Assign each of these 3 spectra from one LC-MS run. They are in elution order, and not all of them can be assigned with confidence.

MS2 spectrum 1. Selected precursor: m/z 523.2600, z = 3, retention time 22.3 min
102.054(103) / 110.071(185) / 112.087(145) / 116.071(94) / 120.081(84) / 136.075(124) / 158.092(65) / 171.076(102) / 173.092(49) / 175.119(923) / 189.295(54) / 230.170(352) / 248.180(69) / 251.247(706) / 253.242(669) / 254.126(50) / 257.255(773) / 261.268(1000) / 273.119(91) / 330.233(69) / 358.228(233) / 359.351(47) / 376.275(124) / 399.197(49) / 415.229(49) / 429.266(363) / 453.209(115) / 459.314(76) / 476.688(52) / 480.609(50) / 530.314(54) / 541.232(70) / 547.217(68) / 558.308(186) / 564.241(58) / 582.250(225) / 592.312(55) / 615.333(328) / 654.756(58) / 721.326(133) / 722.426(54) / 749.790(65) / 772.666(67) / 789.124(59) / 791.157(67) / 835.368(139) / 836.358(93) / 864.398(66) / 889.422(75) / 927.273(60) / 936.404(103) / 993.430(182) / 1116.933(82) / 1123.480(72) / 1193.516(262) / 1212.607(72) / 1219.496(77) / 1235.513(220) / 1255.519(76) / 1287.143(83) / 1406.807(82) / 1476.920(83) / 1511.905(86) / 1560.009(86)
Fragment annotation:
- y1, 175.119
- b2, 429.266
- whole tag, 230.170
- b4, 615.333
- y10-NH3, 1193.516
- b1, 358.228
- y4, 582.250
- b3, 558.308
- y8-NH3, 993.430
- imm(R-NH3), 112.087
- y6-NH3, 835.368
- y5-NH3, 721.326
- imm(Y), 136.075
- y3, 453.209
- imm(E), 102.054
- y2-NH3, 273.119
- a1, 330.233
- y1-NH3, 158.092
- y4-H2O, 564.241
- a3, 530.314
Best hit: (+229.16)-QAEGTNREYDR 98%
Precursor mass error: -0.5 ppm; Intensity explained: 40%; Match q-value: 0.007; Measured neutral mass: 1566.758 Da

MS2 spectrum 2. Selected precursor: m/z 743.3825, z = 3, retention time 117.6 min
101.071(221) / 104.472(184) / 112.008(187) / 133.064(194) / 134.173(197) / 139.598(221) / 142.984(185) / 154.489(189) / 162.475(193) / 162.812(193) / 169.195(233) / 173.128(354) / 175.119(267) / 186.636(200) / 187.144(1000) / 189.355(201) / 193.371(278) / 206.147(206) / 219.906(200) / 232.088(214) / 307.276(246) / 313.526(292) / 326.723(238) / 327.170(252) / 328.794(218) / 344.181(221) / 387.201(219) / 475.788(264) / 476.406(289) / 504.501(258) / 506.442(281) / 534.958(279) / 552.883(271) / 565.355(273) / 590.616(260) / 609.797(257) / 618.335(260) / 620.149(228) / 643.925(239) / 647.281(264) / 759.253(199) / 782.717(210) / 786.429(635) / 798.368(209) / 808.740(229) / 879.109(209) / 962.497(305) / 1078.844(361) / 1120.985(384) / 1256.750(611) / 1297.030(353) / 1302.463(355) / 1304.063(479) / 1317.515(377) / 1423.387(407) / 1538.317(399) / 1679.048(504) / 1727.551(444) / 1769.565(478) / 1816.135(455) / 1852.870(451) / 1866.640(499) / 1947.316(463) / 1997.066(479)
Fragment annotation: no assignments
Best hit: no peptide assigned
Measured neutral mass: 2227.126 Da

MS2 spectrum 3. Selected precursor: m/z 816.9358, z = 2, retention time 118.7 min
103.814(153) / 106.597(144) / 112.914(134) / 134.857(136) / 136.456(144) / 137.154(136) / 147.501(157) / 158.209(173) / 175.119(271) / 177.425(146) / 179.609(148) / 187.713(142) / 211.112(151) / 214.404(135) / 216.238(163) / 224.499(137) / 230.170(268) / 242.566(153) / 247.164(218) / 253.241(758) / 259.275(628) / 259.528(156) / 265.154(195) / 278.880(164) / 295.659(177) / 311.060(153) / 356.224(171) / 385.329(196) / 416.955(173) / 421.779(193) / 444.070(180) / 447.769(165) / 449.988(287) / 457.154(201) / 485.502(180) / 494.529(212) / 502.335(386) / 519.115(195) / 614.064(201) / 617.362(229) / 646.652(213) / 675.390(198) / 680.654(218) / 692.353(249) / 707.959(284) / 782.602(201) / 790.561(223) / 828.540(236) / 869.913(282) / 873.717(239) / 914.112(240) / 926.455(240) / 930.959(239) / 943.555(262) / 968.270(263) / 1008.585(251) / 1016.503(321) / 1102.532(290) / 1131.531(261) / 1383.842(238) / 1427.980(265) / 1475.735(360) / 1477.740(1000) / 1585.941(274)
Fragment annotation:
- y4, 502.335
- b8, 1016.503
- y10, 1102.532
- y1, 175.119
- whole tag, 230.170
- b9, 1131.531
- y5, 617.362
- b5, 675.390
Best hit: (+229.16)-STIGSPEDDLTLR 75%
Measured neutral mass: 1631.857 Da

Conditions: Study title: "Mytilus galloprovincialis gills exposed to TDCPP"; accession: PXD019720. Sample source (organism): Mytilus galloprovincialis. Conditions of this sample: run type: fraction series; material: gills; mixed conditions: control, solvent control (acetone) and TDCPP 10 µg/L at 7 and 28 days; extract: high pH reversed-phase peptide fraction; fraction: fraction 1. Cleaved with trypsin. Data acquired on LTQ Orbitrap Elite.